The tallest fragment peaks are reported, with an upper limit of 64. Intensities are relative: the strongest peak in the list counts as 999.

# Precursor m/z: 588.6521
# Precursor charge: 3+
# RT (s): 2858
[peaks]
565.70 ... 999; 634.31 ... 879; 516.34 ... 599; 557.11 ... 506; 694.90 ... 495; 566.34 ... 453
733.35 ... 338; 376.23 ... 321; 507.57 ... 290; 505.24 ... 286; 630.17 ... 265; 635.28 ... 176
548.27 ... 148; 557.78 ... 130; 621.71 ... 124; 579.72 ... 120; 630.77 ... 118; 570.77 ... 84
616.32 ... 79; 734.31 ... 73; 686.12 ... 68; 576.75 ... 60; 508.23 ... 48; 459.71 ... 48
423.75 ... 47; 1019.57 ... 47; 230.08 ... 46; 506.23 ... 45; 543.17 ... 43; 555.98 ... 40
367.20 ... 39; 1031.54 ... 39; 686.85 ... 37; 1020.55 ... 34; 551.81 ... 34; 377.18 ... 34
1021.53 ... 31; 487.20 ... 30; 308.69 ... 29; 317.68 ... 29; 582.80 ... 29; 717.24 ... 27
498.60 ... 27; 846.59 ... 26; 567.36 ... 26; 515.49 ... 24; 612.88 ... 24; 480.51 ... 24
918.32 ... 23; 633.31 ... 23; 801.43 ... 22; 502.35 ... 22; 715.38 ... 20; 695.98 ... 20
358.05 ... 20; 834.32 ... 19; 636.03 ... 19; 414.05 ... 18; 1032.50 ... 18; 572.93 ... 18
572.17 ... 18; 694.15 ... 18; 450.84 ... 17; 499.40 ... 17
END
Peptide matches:
#1 K(+229.16)DDESNLVEEK(+229.16) | 80%
#2 (+229.16)-KDDESNLVEEK(+229.16) | 15%
The peaks do not settle the modification site.
Organism: Homo sapiens; Precursor neutral mass: 1762.934 Da
Fragment assignments, taking the likeliest candidate: 376.23 (y1+) | 377.18 (y1+ M+1) | 423.75 (y5++) | 459.71 (b6++) | 487.20 (y2-H2O+) | 505.24 (y2+) | 506.23 (y2+ M+1) | 507.57 (b7-H2O++ or b7-NH3++) | 516.34 (b7++) | 565.70 (b8++) | 579.72 (y8-H2O++) | 616.32 (y3-H2O+) | 621.71 (b9-NH3++ or b9-H2O++) | 630.17 (b9++) | 634.31 (y3+) | 635.28 (y3+ M+1) | 694.90 (b10++) | 715.38 (y4-H2O+) | 717.24 (b4+) | 733.35 (y4+) | 734.31 (y4+ M+1) | 846.59 (y5+) | 918.32 (b6+) | 1031.54 (b7+) | 1032.50 (b7+ M+1)

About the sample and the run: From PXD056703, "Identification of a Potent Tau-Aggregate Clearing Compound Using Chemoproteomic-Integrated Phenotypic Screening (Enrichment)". The biological material was derived from Homo sapiens. Sample details: strain: SH-SY5Y; material: cell lysate; extract: streptavidin enrichment of probe-labelled proteins. Protein digestion was performed with trypsin. Measured on Orbitrap Fusion Lumos (CID). Low-resolution MS/MS; allow 0.5 m/z on fragment masses.